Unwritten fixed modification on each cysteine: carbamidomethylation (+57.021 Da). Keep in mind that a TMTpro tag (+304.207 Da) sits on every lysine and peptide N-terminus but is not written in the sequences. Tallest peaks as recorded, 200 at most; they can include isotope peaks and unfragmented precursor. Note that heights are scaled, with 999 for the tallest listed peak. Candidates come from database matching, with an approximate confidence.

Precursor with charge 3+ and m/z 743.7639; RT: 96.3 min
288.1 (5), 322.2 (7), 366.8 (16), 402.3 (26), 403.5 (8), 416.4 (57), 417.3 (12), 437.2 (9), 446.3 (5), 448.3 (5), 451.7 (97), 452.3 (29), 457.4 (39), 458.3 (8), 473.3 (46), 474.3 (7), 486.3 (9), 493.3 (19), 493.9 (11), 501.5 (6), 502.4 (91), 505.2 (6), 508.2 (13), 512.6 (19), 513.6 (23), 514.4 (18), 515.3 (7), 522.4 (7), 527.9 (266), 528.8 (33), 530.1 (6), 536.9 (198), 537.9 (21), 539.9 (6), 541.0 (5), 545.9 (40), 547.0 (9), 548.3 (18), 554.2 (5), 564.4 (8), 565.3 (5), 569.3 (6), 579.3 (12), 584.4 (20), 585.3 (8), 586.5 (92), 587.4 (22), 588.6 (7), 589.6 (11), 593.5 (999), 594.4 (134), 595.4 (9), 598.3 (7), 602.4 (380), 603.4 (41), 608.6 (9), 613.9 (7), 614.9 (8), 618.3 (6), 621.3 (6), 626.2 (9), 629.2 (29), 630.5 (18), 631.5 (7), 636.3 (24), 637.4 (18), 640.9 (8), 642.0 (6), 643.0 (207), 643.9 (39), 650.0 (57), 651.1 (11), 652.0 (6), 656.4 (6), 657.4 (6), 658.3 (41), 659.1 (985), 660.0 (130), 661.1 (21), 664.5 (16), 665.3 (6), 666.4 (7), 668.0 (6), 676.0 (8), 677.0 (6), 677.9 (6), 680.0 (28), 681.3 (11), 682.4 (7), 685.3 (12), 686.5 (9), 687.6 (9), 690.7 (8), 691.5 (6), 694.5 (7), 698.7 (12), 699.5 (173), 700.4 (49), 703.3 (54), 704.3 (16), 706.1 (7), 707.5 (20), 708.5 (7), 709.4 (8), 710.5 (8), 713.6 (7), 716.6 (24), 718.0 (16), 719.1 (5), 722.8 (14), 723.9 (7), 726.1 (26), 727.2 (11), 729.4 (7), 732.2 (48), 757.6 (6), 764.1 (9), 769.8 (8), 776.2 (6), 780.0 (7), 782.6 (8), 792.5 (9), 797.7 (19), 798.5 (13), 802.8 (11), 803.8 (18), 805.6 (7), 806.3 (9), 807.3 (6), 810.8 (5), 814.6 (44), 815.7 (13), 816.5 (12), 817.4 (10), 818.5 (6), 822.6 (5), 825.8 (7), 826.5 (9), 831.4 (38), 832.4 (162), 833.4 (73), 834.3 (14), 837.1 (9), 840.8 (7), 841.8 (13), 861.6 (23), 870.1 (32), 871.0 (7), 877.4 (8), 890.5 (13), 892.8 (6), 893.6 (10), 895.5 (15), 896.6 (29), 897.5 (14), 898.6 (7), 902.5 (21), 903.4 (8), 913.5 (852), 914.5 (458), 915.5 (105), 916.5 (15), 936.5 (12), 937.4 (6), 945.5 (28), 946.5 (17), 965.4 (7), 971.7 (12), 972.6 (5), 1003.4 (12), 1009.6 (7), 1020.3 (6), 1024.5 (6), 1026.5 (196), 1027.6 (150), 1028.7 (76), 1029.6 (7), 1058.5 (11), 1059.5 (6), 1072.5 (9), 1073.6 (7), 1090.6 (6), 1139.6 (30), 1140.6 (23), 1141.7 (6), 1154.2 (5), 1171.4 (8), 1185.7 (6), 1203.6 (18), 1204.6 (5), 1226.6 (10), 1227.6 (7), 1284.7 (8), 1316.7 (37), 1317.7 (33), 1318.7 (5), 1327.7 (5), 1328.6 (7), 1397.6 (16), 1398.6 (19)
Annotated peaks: 402.3 [y3 +NLR], 473.3 [y4 +A], 703.3 [y6 +TE], 913.5 [y8 +PL], 457.4 [y8++], 1026.5 [y9 +L], 1139.6 [y10 +L], 831.4 [b5], 902.5 [b6 +A], 451.7 [b6++], 502.4 [b7++ +T], 602.4 [b9++ +SL], 1316.7 [b10 +L], 659.1 [b10++], 707.5 [b11++ +P], 814.6 [b13++ +LT], 593.5 [b9-H2O++], 650.0 [b10-H2O++], 870.1 [b14-H2O++], 474.3 [y4 isotope], 704.3 [y6 isotope], 903.4 [b6 isotope], 1027.6 [y9 isotope], 1140.6 [y10 isotope], 1317.7 [b10 isotope]
Peptide candidates:
1) DIQAVATSLLPLTEANLR (prob. 0.99)
PTMs: only the fixed ones | Chemical formula: C92[13C]7H170N24[15N]2O31 | Calculated monoisotopic mass: 2228.2701 Da | Share of listed intensity explained: 51% | Cleavages seen: 11 of 17 | Order taken from the database: D1-V5, N16-R18

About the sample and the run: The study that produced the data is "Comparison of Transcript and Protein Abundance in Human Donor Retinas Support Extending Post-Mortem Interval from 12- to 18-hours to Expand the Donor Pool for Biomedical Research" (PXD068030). organism=Homo sapiens. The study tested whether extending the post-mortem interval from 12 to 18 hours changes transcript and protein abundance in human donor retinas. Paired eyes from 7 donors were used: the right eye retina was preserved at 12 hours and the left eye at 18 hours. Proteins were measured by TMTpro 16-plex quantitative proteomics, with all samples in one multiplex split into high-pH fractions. Sample details: material: retina (macular punch inferior to fovea); mixed in multiplex: post-mortem interval 12 h and 18 h, 7 donors; fraction: high pH fraction 31% acetonitrile. Digestion: trypsin. The fragmentation method was CID, and the measurements were made on Orbitrap Eclipse. Fragment masses are of low resolution, good to about 0.5 m/z.